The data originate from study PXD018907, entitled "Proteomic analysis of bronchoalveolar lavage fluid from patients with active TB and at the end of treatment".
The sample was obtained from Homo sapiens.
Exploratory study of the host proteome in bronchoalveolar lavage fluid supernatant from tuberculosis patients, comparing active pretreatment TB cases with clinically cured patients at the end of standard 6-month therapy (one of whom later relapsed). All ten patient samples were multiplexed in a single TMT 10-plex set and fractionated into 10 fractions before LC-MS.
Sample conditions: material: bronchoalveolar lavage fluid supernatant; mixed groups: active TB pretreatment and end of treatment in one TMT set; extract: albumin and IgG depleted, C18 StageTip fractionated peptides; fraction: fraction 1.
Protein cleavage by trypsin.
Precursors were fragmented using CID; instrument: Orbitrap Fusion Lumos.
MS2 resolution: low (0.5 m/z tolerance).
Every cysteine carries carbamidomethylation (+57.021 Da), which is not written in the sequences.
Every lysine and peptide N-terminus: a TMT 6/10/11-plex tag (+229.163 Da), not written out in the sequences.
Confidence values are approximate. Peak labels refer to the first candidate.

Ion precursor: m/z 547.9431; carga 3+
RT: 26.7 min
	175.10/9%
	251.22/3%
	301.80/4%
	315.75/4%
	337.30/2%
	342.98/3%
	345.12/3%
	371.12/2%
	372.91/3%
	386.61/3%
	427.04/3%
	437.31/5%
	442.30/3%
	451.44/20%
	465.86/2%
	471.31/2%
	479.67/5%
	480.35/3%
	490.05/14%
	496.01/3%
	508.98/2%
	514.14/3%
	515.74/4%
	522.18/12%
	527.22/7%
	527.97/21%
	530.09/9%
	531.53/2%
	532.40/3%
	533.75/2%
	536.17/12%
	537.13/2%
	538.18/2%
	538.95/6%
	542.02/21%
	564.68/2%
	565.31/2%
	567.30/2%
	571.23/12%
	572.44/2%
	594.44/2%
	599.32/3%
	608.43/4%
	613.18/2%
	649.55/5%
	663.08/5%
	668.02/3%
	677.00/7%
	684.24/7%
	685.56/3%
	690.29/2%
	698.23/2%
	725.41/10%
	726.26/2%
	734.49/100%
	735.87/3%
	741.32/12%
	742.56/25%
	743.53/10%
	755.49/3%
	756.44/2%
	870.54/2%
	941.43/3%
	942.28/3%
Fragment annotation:
ion	m/z
b12 2+	734.49
precursor-H2O 3+	542.02
b6 2+	451.44
b12 3+	490.05
b8 2+	536.17
y7	741.32
y5	571.23
b12-H2O 2+	725.41
y1	175.10
b11 2+	677.00
b7 2+	479.67
y12 2+	649.55
b10 2+	608.43
b1	345.12
y9	941.43
y4	514.14
Best match: DREAAEGLGSHDR
Probability: 99%
Calculated monoisotopic mass: 1640.8070 Da | Error: +0.3 ppm | Source protein: Calpain-2 catalytic subunit (CAPN2, P17655) | Organism: Homo sapiens | Precursor neutral mass: 1640.807 Da | Residues whose order the peaks leave open: R2-A4, A5-E6